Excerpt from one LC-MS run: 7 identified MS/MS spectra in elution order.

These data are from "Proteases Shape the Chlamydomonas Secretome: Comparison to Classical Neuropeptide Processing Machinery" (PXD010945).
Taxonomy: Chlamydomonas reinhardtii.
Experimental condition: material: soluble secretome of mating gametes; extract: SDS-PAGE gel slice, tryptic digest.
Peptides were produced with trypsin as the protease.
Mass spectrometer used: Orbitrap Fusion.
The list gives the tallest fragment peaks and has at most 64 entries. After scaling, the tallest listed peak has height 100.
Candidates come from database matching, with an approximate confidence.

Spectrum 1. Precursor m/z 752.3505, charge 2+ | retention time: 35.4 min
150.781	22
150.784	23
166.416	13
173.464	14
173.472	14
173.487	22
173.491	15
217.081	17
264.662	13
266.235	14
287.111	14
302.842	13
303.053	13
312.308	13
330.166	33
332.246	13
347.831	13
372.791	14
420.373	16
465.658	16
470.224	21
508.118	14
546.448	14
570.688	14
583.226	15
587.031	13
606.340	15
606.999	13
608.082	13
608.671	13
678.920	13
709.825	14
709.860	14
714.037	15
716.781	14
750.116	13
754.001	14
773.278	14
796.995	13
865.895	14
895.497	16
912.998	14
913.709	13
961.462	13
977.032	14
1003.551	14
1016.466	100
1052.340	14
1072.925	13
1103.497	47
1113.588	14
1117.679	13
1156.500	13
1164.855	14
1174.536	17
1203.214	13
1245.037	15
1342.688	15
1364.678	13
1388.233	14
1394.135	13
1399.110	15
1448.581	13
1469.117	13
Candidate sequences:
- TDLASPETQEQER 0.90
Protein's organism: Chlamydomonas reinhardtii
Peak labels: 217.081: b2, 330.166: b3, 470.224: b5-H2O, 1016.466: y8, 1103.497: y9, 1174.536: y10

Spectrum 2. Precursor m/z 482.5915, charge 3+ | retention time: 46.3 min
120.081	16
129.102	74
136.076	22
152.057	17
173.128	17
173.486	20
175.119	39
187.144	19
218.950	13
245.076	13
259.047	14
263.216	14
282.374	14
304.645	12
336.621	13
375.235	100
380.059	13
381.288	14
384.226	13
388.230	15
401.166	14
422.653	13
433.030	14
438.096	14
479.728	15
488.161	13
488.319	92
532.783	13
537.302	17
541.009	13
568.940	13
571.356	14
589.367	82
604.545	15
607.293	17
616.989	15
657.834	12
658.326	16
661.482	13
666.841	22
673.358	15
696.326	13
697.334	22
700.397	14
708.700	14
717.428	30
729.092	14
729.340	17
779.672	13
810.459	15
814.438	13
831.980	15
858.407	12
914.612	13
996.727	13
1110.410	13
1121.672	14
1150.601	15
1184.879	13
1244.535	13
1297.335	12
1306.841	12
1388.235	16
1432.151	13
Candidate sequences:
- IKDEQDQTLSLR 0.99
Protein's organism: Chlamydomonas reinhardtii
Peak labels: 175.119: y1, 375.235: y3, 479.728: b8++, 488.161: int. DEQD, 488.319: y4, 571.356: y5-H2O, 589.367: y5, 657.834: y11-H2O++, 658.326: y11-NH3++, 666.841: y11++, 700.397: y6-NH3, 717.428: y6, 729.340: b6, 814.438: y7-H2O

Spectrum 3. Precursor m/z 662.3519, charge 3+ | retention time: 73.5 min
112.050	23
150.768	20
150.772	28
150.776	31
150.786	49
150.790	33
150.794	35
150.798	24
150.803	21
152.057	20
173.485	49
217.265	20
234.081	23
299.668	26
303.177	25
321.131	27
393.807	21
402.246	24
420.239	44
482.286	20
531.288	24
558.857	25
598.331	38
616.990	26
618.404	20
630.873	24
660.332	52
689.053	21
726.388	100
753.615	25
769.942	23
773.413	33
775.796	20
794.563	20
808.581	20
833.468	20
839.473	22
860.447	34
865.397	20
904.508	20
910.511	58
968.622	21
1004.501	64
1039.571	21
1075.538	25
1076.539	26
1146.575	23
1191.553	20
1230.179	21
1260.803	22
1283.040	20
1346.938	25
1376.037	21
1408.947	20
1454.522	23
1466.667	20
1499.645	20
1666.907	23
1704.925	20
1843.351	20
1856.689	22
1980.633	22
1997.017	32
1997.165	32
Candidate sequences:
- RVINDQLAAGSSLEEVAGR 0.99
Protein's organism: Chlamydomonas reinhardtii
Peak labels: 299.668: b5++, 303.177: y3, 402.246: y4, 420.239: b7++, 531.288: y5, 598.331: b5, 660.332: y6, 726.388: b6, 773.413: y7, 839.473: b7, 860.447: y8, 910.511: b8, 1004.501: y10, 1075.538: y11, 1076.539: y11 isotope, 1146.575: y12

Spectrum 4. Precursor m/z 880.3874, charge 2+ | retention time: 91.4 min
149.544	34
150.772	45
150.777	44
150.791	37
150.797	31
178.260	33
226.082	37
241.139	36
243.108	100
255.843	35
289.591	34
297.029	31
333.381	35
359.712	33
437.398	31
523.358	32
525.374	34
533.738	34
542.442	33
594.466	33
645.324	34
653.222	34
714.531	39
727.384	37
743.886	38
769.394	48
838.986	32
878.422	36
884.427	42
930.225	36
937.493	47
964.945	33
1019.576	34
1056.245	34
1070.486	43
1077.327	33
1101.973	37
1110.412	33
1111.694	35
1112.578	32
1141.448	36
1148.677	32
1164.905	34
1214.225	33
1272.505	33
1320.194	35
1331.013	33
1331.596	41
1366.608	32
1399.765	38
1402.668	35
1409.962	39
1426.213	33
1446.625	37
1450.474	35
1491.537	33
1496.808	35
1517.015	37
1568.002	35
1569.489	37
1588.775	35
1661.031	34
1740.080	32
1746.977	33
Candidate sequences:
- NQADGGFDADAFQTFR 0.90
Protein's organism: Chlamydomonas reinhardtii
Peak labels: 226.082: b2-NH3, 243.108: b2, 769.394: y6, 884.427: y7, 1070.486: y9, 1331.596: y12, 1446.625: y13

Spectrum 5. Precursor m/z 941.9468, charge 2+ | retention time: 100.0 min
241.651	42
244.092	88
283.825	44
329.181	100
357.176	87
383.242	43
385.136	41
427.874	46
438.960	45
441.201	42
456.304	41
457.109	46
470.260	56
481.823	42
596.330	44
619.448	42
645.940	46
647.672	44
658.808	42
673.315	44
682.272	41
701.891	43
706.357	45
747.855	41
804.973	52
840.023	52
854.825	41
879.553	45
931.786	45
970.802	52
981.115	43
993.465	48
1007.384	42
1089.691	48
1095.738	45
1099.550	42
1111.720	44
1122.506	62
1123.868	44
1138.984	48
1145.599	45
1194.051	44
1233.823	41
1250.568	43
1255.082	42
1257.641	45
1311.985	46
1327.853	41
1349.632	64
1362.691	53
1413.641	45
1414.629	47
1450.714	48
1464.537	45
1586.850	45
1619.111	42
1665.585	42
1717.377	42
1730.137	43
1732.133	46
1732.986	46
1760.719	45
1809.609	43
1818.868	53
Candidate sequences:
- ADGLIYQEVDDLM[+15.9949]TAGR 0.90
Protein's organism: Chlamydomonas reinhardtii
Peak labels: 244.092: b3, 329.181: a4, 357.176: b4, 470.260: b5, 993.465: y9, 1122.506: y10, 1250.568: y11, 1349.632: y12-CH4SO, 1413.641: y12

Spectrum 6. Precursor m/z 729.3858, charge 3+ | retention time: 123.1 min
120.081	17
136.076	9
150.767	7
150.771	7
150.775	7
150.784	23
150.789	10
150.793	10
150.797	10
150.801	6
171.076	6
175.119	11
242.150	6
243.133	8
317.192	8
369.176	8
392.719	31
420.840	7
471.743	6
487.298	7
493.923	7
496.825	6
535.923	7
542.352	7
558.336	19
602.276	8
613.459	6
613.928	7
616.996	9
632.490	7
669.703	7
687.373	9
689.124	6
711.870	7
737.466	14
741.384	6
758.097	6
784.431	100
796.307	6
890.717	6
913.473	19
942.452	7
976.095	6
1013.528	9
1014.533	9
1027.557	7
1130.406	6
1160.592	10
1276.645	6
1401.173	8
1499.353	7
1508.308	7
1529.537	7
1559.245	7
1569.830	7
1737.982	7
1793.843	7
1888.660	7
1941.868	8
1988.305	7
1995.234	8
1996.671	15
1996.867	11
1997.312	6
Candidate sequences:
- SGATGLDILQGFLEPEAAVAAR 0.90
Protein's organism: Chlamydomonas reinhardtii
Peak labels: 120.081: Imm-F, 175.119: y1, 242.150: int. AAV, 317.192: y3, 369.176: int. PEAA, 392.719: y8++, 487.298: y5, 558.336: y6, 602.276: b7, 687.373: y7, 784.431: y8, 913.473: y9, 1013.528: b11, 1014.533: b11 isotope, 1160.592: b12

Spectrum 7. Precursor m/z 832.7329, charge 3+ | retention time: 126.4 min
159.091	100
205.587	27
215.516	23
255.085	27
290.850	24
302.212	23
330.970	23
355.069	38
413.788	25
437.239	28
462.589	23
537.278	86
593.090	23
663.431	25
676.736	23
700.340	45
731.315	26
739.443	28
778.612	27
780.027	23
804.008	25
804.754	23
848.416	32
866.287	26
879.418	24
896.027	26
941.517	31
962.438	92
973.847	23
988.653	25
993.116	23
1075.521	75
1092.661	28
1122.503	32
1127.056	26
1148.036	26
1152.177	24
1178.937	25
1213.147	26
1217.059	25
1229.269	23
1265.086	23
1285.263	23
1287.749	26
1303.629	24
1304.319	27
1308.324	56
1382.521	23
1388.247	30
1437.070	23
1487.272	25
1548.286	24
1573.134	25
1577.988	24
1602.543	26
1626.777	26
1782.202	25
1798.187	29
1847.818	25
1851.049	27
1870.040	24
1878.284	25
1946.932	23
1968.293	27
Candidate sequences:
- NEPPLEANDAAWLLDFYGTFGR 0.90
Protein's organism: Chlamydomonas reinhardtii
Peak labels: 159.091: Imm-W, 437.239: int. EPPL, 537.278: y5, 700.340: y6, 962.438: y8, 1075.521: y9, 1122.503: b11, 1127.056: y20++